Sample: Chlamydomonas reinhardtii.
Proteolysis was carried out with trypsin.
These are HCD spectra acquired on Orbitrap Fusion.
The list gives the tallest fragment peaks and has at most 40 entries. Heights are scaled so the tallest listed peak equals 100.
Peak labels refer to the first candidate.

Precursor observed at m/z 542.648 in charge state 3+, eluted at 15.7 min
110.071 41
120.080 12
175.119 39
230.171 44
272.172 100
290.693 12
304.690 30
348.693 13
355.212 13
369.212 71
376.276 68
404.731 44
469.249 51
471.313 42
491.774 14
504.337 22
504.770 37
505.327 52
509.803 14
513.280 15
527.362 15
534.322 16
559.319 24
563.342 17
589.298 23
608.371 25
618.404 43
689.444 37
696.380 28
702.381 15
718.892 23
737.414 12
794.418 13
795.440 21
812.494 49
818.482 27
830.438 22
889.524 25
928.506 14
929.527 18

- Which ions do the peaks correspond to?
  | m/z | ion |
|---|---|
| 376.276 | y1 +K(+229.16) |
| 618.404 | y3 +LE |
| 689.444 | y4 +A |
| 818.482 | y5 +E |
| 889.524 | y6 +A |
| 471.313 | b2 +(+229.16)-LQ |
| 608.371 | b3 +H |
| 304.690 | b3++ |
| 737.414 | b4 +E |
| 369.212 | b4++ |
| 404.731 | b5++ +A |
| 469.249 | b6++ +E |
| 504.770 | b7++ +A |
| 110.071 | immonium H |
| 230.171 | intact tag |

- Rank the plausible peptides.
  (+229.16)-LQHEAEALEK(+229.16)
Probability: 99%
Runners-up: nothing close

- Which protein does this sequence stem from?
  Uncharacterized protein (CHLRE_06g293850v5, A8JFK6), residues 267 to 276.

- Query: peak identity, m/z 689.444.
  m/z 689.444 is y4: the last 4 residues (ALEK), charge 1+.